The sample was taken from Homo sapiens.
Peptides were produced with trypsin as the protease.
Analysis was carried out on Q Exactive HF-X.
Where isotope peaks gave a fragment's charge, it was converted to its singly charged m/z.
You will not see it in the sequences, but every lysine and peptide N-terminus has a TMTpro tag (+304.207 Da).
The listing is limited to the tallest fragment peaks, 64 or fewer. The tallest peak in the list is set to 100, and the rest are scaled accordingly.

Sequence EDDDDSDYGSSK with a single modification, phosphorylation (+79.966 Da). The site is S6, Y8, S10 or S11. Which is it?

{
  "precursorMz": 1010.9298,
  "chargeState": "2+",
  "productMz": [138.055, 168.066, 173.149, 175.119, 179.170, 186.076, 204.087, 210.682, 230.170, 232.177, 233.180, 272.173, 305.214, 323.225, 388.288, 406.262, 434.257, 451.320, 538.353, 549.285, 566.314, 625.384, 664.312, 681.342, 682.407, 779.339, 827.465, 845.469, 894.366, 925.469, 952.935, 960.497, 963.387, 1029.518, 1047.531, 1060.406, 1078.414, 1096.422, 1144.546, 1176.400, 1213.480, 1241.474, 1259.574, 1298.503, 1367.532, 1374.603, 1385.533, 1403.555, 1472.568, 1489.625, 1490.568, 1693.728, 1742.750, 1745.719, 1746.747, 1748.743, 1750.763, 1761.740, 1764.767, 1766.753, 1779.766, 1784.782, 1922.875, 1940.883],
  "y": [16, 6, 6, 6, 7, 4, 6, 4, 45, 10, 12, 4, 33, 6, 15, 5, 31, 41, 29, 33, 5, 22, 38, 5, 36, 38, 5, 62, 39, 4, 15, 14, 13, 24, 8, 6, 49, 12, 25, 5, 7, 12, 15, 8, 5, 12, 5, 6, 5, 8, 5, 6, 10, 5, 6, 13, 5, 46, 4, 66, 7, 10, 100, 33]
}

Result: site S6, EDDDDS[Phospho]DYGSSK. S6, not Y8, is consistent with y5 at 845.469, y6 at 960.497 and b7 at 1176.400. Placement on S6 fits y3 at 625.384, y4 at 682.407 and y5 at 845.469; placement on S10 does not. Placement on S6 fits y2 at 538.353, y4 at 682.407 and y5 at 845.469; placement on S11 does not.

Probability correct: 99%
Labelled peaks: 451.32 (y1); 538.35 (y2); 625.38 (y3); 682.41 (y4); 845.47 (y5); 960.50 (y6); 1472.57 (y10); 434.26 (b1); 549.29 (b2); 664.31 (b3); 779.34 (b4); 894.37 (b5); 1176.40 (b7); 827.47 (y5-H2O); 1029.52 (y7-H3PO4); 1144.55 (y8-H3PO4); 1259.57 (y9-H3PO4); 1374.60 (y10-H3PO4); 1489.63 (y11-H3PO4); 963.39 (b6-H3PO4); 1078.41 (b7-H3PO4); 1241.47 (b8-H3PO4); 1298.50 (b9-H3PO4); 1385.53 (b10-H3PO4); 406.26 (a1); 305.21 (cleaved tag)